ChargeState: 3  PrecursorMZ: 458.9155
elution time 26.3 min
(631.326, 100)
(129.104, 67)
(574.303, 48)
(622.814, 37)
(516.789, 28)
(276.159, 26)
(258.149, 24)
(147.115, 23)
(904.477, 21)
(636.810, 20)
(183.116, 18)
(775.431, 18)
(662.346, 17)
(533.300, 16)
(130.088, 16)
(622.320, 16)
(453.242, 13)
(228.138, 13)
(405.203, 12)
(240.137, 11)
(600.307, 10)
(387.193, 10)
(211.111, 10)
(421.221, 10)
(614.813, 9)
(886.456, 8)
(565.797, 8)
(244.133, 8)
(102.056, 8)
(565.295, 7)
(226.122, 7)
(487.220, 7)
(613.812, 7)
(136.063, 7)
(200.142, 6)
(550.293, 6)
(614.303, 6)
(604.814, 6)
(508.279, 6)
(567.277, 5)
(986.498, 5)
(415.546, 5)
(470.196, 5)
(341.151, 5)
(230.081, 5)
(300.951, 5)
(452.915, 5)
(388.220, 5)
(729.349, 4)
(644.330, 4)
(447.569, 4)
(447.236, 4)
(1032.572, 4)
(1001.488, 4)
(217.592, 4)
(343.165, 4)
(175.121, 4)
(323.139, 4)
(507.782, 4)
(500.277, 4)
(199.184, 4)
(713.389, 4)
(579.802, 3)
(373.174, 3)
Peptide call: LNDKELEKEEK
Match probability: 99%
Precursor error: +15.1 ppm | From protein: Uncharacterized protein (CKN69_11405, A0A7Z8G4F7) | Species: Carnobacterium divergens | Residues whose order the peaks leave open: none
Peak identities: 102.056: imm E; 129.104: y1-H2O; 130.088: y1-NH3; 147.115: y1; 200.142: a2; 211.111: b2-NH3; 228.138: b2; 230.081: internal ND; 244.133: internal DK; 258.149: y2-H2O; 276.159: y2; 343.165: b3; 373.174: internal DKE; 387.193: y3-H2O; 388.220: y6++; 405.203: y3; 421.221: y10+++; 452.915: precursor-H2O+++; 453.242: precursor-NH3+++; 487.220: internal NDKE; 500.277: internal KELE; 507.782: y8-H2O++; 508.279: y8-NH3++; 516.789: y8++; 533.300: y4; 550.293: b9++; 565.295: y9-H2O++; 565.797: y9-H2O++ isotope; 574.303: y9++; 600.307: b5; 614.813: b10++; 622.320: y10-H2O++; 622.814: y10-NH3++; 631.326: y10++; 644.330: y5-H2O; 662.346: y5; 713.389: b6; 775.431: y6; 904.477: y7; 1032.572: y8

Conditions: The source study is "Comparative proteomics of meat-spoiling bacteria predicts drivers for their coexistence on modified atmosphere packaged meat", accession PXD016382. Sample details: material: bacterial cells; medium: meat simulation medium; time: exponential growth phase. Proteins were subjected to digestion with trypsin. Peptides were fragmented with HCD and the spectra were recorded on Q Exactive HF-X.